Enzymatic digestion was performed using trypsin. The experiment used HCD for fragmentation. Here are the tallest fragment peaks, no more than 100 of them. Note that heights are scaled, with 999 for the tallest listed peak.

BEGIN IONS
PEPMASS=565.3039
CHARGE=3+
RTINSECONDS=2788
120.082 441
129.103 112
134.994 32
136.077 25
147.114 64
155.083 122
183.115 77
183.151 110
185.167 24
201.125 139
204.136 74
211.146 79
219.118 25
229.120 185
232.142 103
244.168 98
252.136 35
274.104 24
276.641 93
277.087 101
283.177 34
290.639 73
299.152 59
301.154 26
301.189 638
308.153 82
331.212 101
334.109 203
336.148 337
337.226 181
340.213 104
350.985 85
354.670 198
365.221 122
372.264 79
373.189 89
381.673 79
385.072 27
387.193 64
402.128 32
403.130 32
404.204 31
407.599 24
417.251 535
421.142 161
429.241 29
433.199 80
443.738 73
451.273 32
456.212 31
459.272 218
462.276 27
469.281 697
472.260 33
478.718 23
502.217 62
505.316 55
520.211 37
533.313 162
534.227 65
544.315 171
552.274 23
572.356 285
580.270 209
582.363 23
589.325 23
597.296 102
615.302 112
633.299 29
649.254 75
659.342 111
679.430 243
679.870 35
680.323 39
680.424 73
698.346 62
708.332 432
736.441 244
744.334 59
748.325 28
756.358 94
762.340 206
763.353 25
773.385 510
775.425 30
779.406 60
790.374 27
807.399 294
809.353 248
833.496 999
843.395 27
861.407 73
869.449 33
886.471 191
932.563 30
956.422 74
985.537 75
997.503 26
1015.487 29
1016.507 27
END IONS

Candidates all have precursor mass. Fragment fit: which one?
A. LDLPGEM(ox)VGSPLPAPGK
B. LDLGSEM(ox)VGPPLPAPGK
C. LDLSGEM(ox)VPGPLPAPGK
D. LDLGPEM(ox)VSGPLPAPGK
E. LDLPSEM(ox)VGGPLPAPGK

Choice C, LDLSGEM(ox)VPGPLPAPGK. b and y ions matched to peaks: 8 for A, 14 for B, 16 for C, 9 for D and 9 for E.

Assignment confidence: high
Matched peaks: 833.496 [y9] | 469.281 [y5] | 301.189 [y3] | 417.251 [y9²⁺] | 736.441 [y8] | 762.340 [b7] | 334.109 [int. GEM(ox)] | 229.120 [b2] | 533.313 [int. PGPLPA] | 421.142 [int. SGEM(ox)] | 201.125 [a2] | 365.221 [int. PGPL] | 129.103 [y1-H2O] | 615.302 [b6] | 340.213 [y7²⁺] | 597.296 [b6-H2O] | 204.136 [y2] | 861.407 [b8] | 147.114 [y1] | 387.193 [int. LSGE] | 698.346 [b7-CH4SO] | 744.334 [b7-H2O] | 252.136 [int. PGP] | 283.177 [y3-H2O] | 932.563 [y10] | 429.241 [b4] | 1015.487 [b10] | 843.395 [b8-H2O] | 462.276 [int. PGPLP] | 274.104 [int. SGE] | 582.363 [y6]